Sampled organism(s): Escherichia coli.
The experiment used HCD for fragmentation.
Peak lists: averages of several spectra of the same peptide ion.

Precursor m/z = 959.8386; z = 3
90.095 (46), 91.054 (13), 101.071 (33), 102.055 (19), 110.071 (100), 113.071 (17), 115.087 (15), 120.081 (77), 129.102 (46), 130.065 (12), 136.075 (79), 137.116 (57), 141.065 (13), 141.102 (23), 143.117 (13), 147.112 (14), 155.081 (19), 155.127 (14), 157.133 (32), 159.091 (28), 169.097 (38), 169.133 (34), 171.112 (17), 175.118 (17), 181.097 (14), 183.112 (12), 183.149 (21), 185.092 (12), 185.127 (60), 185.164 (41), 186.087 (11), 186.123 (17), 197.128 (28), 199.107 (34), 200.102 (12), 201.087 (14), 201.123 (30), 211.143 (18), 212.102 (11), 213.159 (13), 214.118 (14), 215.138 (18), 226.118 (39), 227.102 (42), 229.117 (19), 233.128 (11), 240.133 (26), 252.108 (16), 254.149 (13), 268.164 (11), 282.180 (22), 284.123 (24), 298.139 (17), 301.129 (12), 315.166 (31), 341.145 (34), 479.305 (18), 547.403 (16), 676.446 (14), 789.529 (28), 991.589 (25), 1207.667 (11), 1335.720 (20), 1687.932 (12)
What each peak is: 185.127 -> y1 +R[Label:13C(6)15N(4)]; 547.403 -> y4 +IIK[Label:13C(6)15N(2)]; 676.446 -> y5 +E; 789.529 -> y6 +I; 991.589 -> y8 +SD; 1207.667 -> y10 +TD; 1335.720 -> y12 +GA; 1687.932 -> y16; 213.159 -> b2 +VL; 185.164 -> a2; 240.133 -> PAA internal; 341.145 -> PEN internal; 101.071 -> imm(Q); 102.055 -> imm(E); 110.071 -> imm(H); 159.091 -> imm(W)
Candidate: VLPENWWQHPAALGATDSDIEIIK[Label:13C(6)15N(2)]R[Label:13C(6)15N(4)]
Estimated confidence: fairly high
Modified residues: a heavy SILAC label on K24 and a heavy SILAC label on R25
Elemental formula: C118[13C]12H199N29[15N]6O38
Calculated monoisotopic mass: 2876.4940 Da
Backbone bonds with an ion: 9 of 24
Protein's organism: Escherichia coli